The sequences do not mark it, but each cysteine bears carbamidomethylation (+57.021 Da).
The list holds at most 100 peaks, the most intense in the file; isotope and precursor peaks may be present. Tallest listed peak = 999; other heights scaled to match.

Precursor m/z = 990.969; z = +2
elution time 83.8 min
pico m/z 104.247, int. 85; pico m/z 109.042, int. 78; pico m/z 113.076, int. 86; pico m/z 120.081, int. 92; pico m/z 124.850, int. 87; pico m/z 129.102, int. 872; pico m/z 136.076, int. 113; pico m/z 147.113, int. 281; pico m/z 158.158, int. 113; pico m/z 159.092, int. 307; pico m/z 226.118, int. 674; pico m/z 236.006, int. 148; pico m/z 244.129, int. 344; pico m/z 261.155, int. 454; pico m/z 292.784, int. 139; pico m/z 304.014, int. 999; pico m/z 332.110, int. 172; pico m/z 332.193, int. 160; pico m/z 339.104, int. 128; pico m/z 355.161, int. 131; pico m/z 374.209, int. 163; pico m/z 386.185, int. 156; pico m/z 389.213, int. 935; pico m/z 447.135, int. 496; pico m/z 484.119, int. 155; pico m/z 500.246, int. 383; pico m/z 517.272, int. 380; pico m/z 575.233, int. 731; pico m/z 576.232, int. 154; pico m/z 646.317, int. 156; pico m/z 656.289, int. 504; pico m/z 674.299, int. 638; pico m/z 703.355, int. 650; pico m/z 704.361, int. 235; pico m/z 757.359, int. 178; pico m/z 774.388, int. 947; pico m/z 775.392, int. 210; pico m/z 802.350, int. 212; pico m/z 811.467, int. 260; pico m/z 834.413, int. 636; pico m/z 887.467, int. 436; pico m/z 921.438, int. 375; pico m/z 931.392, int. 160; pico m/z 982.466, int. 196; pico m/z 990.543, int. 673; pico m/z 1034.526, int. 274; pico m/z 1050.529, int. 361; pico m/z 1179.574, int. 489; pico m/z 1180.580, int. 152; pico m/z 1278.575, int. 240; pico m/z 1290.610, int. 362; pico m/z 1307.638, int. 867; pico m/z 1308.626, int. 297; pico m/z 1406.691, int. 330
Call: TN[Deamidated]DDKVQEYIAWQGANK
Certainty: 95%
Mods: deamidation on N2
Elemental formula: C86H129N23O31
Matched intensity: 69%
Bonds covered: 14 of 16
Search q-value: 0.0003
Measured neutral mass: 1979.923 Da
Ion assignments: 147.113: y1, 261.155: y2, 332.193: y3, 389.213: y4, 517.272: y5, 703.355: y6, 774.388: y7, 887.467: y8, 1050.529: y9, 1179.574: y10, 1307.638: y11, 1406.691: y12, 332.110: b3, 447.135: b4, 575.233: b5, 674.299: b6, 802.350: b7, 931.392: b8, 1278.575: b11, 129.102: y1-H2O, 244.129: y2-NH3, 500.246: y5-NH3, 757.359: y7-NH3, 1290.610: y11-NH3, 656.289: b6-H2O, 982.466: prec-NH3^2+, 136.076: imm Y, 159.092: imm W, 576.232: b5 isotope, 704.361: y6 isotope, 775.392: y7 isotope, 1180.580: y10 isotope

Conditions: Biological source: Helicobacter cinaedi CCUG 18818 = ATCC BAA-847. Sample details: strain: ATCC BAA-847. enzyme=trypsin. The instrument in this experiment was Q Exactive HF.